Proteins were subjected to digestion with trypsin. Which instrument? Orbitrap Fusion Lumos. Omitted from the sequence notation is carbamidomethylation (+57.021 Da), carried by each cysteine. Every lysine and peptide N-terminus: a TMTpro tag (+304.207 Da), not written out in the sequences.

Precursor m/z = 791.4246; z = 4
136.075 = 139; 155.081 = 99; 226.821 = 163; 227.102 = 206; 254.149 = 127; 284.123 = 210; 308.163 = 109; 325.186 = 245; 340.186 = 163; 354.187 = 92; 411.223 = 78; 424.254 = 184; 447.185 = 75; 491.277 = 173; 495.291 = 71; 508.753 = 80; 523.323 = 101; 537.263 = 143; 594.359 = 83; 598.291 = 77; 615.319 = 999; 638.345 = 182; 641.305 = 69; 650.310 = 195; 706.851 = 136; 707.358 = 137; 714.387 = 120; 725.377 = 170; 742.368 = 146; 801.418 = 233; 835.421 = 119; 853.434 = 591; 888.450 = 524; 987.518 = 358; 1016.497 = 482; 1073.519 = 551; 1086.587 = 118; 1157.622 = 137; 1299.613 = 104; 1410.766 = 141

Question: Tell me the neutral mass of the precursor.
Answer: 3161.669 Da, obtained as 4 × (m/z − 1.00728).

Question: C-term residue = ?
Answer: R (arginine).

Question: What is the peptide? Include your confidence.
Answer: ADFSQYGPELAVVAPGVAVVSSVPQGTGR
Confidence: almost certain

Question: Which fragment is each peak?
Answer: y6 615.32, y6++ 308.16, y7 714.39, y8 801.42, y9 888.45, y10 987.52, y11 1086.59, y12 1157.62, y15 1410.77, b2 491.28, b3 638.35, b4 725.38, b5 853.43, b6 1016.50, b7 1073.52, b9 1299.61, y6-NH3 598.29, b5-H2O 835.42, internal GP 155.08, internal PE 227.10, internal PGV 254.15, internal GPE 284.12, internal VPQ 325.19, internal PEL 340.19, internal PELA 411.22, internal PGVAV 424.25, internal YGPE 447.19, internal PGVAVV 523.32, immonium Y 136.08